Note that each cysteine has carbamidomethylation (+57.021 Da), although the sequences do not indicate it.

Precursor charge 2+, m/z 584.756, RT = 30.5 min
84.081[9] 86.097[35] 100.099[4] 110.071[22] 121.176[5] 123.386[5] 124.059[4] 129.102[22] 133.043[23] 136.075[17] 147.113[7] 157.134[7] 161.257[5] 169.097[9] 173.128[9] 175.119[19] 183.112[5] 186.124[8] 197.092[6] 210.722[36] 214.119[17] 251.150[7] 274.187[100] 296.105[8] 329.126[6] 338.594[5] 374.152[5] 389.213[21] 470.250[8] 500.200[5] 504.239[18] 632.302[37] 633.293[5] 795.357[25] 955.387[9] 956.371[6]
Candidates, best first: {"VNCYGADDVR": "very strong, 99%"}
PTMs: only the fixed ones
Formula: C47H73N15O18S
Cleavages seen: 7 of 9
Assigned peaks: 175.119 (y1), 274.187 (y2), 389.213 (y3), 504.239 (y4), 632.302 (y6), 795.357 (y7), 955.387 (y8), 214.119 (b2), 374.152 (b3), 197.092 (b2-NH3), 186.124 (a2), 133.043 (imm C(cam)), 136.075 (imm Y)

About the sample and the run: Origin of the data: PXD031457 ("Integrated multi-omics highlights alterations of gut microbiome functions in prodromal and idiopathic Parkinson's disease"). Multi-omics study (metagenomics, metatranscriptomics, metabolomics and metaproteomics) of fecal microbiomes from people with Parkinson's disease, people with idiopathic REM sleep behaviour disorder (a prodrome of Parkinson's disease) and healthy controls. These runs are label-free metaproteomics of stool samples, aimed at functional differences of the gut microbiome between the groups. Conditions of this sample: organism: human gut metagenome; material: feces. The proteins underwent trypsin digestion. Note that the instrument was Q Exactive HF.